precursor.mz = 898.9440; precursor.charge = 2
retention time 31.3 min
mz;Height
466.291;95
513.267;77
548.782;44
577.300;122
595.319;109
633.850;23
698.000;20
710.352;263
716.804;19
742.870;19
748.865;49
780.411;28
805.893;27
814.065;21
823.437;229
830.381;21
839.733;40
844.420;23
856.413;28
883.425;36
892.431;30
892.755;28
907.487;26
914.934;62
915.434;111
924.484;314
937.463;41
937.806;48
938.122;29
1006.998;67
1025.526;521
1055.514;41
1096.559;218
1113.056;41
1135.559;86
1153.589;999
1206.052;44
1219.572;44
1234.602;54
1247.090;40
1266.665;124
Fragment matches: 1153.589 (y10); 1025.526 (y8); 924.484 (y7); 710.352 (y5); 823.437 (y6); 1096.559 (y9); 1266.665 (y11); 577.300 (y10++); 595.319 (y4); 1135.559 (y10-H2O); 513.267 (y8++); 548.782 (y9++); 633.850 (y11++)
Peptide candidates:
1) ELQC[+57.0215]IGATTLDEYRK (45%)
2) ELQC[+57.0215]IGATTIDEYRK (45%)
Leucine and isoleucine cannot be told apart here.
Measured neutral mass: 1795.873 Da

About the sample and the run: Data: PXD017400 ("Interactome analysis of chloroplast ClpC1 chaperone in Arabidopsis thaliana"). Derived from Arabidopsis thaliana. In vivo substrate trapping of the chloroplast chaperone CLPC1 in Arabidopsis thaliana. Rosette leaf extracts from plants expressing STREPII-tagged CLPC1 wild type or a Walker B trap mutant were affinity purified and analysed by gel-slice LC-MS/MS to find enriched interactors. The sample: material: rosette leaf, StrepTactin affinity eluate. The proteins underwent trypsin digestion. The measurements were made on Q Exactive.